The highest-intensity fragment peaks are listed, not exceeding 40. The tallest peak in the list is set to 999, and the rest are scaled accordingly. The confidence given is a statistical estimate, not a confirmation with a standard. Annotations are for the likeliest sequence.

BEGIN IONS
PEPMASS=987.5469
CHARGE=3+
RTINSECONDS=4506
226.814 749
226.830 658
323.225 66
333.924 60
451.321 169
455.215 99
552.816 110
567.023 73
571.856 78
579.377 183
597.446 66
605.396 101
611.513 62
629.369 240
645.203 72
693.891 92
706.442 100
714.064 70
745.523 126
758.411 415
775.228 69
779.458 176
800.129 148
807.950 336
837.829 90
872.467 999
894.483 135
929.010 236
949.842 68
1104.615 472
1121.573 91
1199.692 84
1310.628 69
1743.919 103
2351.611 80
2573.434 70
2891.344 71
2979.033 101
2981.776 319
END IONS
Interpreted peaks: 872.467 (b9++) | 1104.615 (y7) | 758.411 (b7++) | 807.950 (b8++) | 629.369 (b5++) | 929.010 (b10++) | 579.377 (y2) | 779.458 (y4) | 451.321 (y1) | 894.483 (y5) | 552.816 (y7++) | 1743.919 (b9) | 455.215 (internal PLDE) | 693.891 (b6++) | 1199.692 (y8-H2O) | 571.856 (b4++)
Proposed peptides:
1. [TMTpro]-EK[TMTpro]YIDEEVEIPLDEAQK[TMTpro] - 99%
Chemical formula: C114[13C]21H217N23[15N]6O43
Calculated mass: 2959.6212 Da
Mass error: -0.8 ppm
Share of listed intensity explained: 54%
Backbone bonds with an ion: 11 of 16
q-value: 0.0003
From protein: Transcription termination/antitermination protein NusA (nusA, Q6MMS7)
Neutral mass: 2959.619 Da
Order not shown by the fragments: E1-I4, P11-L12, E14-A15

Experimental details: Organism(s): Bdellovibrio bacteriovorus HD100. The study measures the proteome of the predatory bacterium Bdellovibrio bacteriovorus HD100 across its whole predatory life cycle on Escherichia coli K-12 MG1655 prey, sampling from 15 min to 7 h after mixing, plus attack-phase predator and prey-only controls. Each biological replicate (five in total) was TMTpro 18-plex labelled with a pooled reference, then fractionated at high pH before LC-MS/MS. Proteolysis: trypsin. Measurements were performed with Orbitrap Fusion Lumos as the instrument.